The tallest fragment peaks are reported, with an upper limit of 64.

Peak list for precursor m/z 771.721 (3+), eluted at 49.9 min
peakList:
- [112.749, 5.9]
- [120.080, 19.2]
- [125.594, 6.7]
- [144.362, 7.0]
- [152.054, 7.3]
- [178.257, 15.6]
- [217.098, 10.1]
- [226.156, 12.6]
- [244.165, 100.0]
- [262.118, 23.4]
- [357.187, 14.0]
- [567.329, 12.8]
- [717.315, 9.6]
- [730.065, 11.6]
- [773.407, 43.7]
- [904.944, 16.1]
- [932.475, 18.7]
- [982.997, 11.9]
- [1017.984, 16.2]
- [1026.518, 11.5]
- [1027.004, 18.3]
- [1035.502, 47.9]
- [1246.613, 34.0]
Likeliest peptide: FNSTTTTAPSHKDDVRPVDPK
Assignment confidence: 60%
Also possible: n/a
Observed mass: 2312.141 Da
Peak labels:
Imm-F	120.080
y2-H2O	226.156
y2	244.165
b2	262.118
y17 2+	932.475
y18 2+	982.997
y19 2+	1026.518
b19 2+	1035.502

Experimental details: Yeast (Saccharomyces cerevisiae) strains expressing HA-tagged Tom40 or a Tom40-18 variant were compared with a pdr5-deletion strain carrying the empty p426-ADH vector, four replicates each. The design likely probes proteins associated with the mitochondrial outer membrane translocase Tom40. The sample: organism: Saccharomyces cerevisiae. Digestion protease: trypsin. The spectra were recorded with HCD fragmentation.